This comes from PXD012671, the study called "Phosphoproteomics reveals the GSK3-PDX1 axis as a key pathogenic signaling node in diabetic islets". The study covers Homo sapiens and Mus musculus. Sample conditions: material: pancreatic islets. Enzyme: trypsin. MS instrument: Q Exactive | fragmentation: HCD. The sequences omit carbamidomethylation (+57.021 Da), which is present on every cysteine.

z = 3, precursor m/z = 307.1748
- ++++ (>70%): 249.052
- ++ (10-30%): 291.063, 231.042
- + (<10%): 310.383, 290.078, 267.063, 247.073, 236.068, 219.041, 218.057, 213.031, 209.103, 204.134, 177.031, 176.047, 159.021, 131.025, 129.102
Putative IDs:
- AHAHSLVGK | fairly confident, 90%
Formula: C40H66N14O11
Share of listed intensity explained: 2%
Bond coverage: 2 of 8
Precursor neutral mass: 918.503 Da
Order taken from the database: A1-H2, A3-V7, G8-K9
Labelled peaks:
y1-H2O 129.102
y2 204.134
b2 209.103